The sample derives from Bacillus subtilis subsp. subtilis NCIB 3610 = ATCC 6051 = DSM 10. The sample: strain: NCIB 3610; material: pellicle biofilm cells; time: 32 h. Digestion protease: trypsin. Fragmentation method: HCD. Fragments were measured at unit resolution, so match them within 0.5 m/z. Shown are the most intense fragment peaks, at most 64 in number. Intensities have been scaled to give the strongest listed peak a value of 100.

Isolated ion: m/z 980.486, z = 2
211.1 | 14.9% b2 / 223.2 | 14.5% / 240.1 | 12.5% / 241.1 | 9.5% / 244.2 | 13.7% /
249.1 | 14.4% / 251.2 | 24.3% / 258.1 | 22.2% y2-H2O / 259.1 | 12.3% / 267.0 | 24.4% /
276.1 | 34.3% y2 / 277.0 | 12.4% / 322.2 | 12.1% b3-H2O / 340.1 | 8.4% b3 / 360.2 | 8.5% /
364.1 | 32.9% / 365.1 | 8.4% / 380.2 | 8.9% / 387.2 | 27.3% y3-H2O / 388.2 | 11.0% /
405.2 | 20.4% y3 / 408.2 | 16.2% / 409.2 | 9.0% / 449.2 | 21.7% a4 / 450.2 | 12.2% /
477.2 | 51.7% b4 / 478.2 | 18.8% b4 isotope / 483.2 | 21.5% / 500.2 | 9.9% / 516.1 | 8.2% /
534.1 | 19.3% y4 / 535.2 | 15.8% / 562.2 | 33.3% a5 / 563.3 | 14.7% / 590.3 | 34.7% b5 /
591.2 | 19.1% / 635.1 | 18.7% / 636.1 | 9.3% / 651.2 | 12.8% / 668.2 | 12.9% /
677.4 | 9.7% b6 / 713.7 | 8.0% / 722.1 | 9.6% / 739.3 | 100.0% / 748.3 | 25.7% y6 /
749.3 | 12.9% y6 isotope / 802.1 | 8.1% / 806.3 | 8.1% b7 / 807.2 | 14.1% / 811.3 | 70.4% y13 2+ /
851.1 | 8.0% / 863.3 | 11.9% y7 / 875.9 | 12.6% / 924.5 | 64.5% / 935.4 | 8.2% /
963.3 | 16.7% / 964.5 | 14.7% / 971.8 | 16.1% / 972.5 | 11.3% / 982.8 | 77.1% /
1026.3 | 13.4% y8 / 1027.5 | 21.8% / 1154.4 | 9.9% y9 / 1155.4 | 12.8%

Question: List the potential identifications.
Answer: LPEHLSEKYDLTEEEK, very high

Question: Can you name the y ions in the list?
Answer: y2, y3, y4, y6, y7, y8, y9 and y13.

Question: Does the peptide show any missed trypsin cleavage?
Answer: After K8; 1 in total.

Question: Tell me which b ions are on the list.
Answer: b2, b3, b4, b5, b6 and b7.

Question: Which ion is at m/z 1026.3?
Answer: Peak m/z 1026.3 -> y8: the last 8 residues (YDLTEEEK), charge 1+.